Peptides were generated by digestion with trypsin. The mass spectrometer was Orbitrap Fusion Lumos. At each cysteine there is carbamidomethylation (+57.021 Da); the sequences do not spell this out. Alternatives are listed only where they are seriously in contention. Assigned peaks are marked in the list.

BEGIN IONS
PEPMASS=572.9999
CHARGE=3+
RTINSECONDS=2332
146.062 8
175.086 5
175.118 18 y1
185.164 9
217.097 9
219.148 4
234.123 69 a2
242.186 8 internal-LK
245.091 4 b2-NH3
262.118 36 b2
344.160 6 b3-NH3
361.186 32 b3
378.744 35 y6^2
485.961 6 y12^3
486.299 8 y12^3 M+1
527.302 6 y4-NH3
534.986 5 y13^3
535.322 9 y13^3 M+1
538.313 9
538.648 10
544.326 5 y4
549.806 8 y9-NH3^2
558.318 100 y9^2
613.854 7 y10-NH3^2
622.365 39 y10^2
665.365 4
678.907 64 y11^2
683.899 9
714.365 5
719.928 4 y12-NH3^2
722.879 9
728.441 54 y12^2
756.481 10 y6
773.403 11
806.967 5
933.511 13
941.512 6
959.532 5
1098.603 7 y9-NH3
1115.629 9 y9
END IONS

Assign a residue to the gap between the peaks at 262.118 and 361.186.
The gap comes to 99.068. The residue that fits is valine (V), residue mass 99.068.

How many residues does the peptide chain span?
The peptide has 14 residues.

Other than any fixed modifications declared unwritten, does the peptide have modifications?
No modification to report.

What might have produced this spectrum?
1. NFVLKPFDVINVRR (99%)